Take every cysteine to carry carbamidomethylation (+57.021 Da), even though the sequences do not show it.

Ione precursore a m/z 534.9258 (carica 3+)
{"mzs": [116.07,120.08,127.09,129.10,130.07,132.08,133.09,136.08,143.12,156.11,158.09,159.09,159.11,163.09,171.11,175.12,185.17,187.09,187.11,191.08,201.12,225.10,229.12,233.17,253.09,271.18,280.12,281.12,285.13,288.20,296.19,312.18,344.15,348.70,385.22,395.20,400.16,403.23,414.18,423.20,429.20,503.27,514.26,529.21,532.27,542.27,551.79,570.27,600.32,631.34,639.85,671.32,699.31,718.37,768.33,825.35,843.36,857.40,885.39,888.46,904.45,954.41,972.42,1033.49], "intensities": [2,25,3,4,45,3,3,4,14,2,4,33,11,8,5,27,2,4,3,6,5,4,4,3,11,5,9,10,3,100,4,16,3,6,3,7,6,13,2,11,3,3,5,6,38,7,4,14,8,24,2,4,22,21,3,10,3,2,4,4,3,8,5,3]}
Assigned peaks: [(288.20, "y2"), (532.27, "y4"), (159.09, "imm(W)"), (175.12, "y1"), (120.08, "imm(F)"), (631.34, "y5"), (699.31, "b6"), (718.37, "y6"), (570.27, "b5"), (143.12, "a2"), (403.23, "y3"), (253.09, "DH internal"), (159.11, "SV-CO internal"), (423.20, "b4"), (954.41, "b8-H2O"), (542.27, "a5"), (395.20, "a4"), (400.16, "DHF internal"), (529.21, "DHFE internal"), (271.18, "y2-NH3"), (514.26, "y4-H2O"), (201.12, "VE-CO internal"), (972.42, "b8"), (171.11, "b2"), (158.09, "y1-NH3"), (885.39, "b7"), (671.32, "a6"), (229.12, "VE internal"), (225.10, "DH-CO internal"), (285.13, "HF internal"), (904.45, "y7"), (187.11, "SV internal"), (385.22, "y3-H2O"), (1033.49, "y8"), (344.15, "VED internal"), (857.40, "a7"), (414.18, "HFE internal")]
Leading candidate: AVDHFEWSVEDIR
How sure: high, 99%
Formula: C72H103N19O23 | Monoisotopic mass: 1601.7474 Da | Backbone bonds with an ion: 10 of 12 | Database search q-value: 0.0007 | Taxon: Candidatus Nitrospira

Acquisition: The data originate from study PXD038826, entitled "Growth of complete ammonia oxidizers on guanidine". The sample is from Candidatus Nitrospira inopinata. For digestion, trypsin was used. Instrument: Q Exactive HF (fragmentation by HCD).